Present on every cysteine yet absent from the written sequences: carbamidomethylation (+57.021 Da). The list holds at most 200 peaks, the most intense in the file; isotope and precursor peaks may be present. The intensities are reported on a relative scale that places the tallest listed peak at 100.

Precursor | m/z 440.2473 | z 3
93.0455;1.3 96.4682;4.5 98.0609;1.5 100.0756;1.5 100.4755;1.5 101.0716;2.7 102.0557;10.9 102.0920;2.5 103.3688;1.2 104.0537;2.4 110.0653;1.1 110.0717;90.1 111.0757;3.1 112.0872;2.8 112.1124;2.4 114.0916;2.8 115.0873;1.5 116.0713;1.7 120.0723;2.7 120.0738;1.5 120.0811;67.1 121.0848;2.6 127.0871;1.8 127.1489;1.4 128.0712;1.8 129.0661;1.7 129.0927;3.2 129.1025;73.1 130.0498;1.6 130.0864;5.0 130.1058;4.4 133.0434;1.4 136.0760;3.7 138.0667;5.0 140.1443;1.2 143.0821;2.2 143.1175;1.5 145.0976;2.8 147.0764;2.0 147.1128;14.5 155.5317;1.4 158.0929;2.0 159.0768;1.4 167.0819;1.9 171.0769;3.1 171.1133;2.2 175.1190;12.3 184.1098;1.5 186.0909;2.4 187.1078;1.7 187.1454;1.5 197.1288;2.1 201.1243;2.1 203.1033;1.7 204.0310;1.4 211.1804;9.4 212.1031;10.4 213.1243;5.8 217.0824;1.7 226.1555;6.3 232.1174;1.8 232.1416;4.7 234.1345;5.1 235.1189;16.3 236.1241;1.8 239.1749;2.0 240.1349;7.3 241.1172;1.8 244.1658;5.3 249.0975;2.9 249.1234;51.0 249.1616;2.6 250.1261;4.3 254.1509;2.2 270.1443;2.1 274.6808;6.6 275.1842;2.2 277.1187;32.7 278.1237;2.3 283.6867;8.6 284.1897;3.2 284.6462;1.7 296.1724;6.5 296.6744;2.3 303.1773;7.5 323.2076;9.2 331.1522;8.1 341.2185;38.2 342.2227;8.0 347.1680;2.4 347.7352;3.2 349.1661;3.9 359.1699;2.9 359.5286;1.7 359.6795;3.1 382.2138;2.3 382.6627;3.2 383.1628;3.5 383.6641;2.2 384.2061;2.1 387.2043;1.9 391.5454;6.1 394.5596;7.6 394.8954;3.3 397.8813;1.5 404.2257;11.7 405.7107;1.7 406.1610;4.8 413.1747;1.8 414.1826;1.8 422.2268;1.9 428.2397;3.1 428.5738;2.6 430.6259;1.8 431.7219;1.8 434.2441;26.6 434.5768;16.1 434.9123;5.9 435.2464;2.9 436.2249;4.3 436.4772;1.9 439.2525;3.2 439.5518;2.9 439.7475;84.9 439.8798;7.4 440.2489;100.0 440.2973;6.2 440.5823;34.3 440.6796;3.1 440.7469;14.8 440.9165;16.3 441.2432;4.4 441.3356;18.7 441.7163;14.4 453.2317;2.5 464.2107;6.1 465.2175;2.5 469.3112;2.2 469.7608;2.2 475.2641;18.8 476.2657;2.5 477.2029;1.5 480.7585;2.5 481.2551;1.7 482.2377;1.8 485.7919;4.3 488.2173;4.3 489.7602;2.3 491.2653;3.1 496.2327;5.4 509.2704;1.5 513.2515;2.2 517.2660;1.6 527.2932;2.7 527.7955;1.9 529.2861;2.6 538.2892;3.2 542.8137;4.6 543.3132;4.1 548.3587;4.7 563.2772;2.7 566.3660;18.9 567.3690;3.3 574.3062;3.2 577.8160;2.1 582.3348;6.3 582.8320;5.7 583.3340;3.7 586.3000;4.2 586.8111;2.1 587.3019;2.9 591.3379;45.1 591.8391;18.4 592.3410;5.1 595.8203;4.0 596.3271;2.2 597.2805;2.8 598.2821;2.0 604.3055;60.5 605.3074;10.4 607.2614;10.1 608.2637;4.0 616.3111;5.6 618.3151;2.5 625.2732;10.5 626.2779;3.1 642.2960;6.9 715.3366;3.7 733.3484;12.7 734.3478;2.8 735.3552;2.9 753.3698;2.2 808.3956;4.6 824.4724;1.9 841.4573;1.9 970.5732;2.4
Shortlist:
#1 HPNFEKPKPPK [0.99]
Modified residues: none | Theoretical neutral mass: 1317.7194 Da | Intensity explained: 60% | Backbone bonds with an ion: 10 of 10 | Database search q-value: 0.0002 | Observed mass: 1317.720 Da | Order not fixed by the main ion series: none
Labelled peaks: y1 = 147.1128; y2 = 244.1658; y3 = 341.2185; y3 2+ = 171.1133; y4 = 469.3112; y5 = 566.3660; y5 2+ = 283.6867; y6 2+ = 347.7352; y8 = 970.5732; y8 2+ = 485.7919; y9 2+ = 542.8137; y10 2+ = 591.3379; y10 3+ = 394.5596; b2 = 235.1189; b3 = 349.1661; b4 = 496.2327; b5 = 625.2732; b6 = 753.3698; b8 2+ = 489.7602; b9 2+ = 538.2892; b10 2+ = 586.8111; y1-H2O = 129.1025; y1-NH3 = 130.0864; y2-H2O = 226.1555; y3-H2O = 323.2076; y10-H2O 2+ = 582.3348; b3-H2O = 331.1522; b5-H2O = 607.2614; b6-H2O = 735.3552; b8-H2O 2+ = 480.7585; b9-H2O 2+ = 529.2861; b10-H2O 2+ = 577.8160; a5 = 597.2805; parent-H2O 3+ = 434.2441; parent 3+ = 440.2489; int PN-CO = 184.1098; int PN = 212.1031; int FE-CO = 249.1234; int FE = 277.1187; int PNF = 359.1699; int PNFE = 488.2173; int PNFEK = 616.3111; imm(E) = 102.0557; imm(H) = 110.0717; imm(F) = 120.0811; imm(H) 13C = 111.0757; imm(F) 13C = 121.0848; y1-H2O 13C = 130.1058; b2 13C = 236.1241; int FE-CO 13C = 250.1261; int FE 13C = 278.1237; y5 2+ 13C = 284.1897; y3 13C = 342.2227; y10 3+ 13C = 394.8954; parent-H2O 3+ 13C = 434.5768; parent-H2O 3+ 13C2 = 434.9123; parent-H2O 3+ 13C3 = 435.2464; parent 3+ 13C = 440.5823; parent 3+ 13C2 = 440.9165; y9 2+ 13C = 543.3132; y5 13C = 567.3690; y10-H2O 2+ 13C = 582.8320; y10-H2O 2+ 13C2 = 583.3340; y10 2+ 13C = 591.8391; y10 2+ 13C2 = 592.3410; a5 13C = 598.2821; b5-H2O 13C = 608.2637; b5 13C = 626.2779

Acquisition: Species listed for the study: Caenorhabditis briggsae and Pristionchus pacificus. Conditions of this sample: material: whole animals (gravid adults); genotype: wild type; treatment: IgG control (rabbit IgG); time: adult; extract: immunoprecipitation. The peptides come from proteins digested with trypsin. Fragment spectra were generated by HCD and measured on Q Exactive Plus.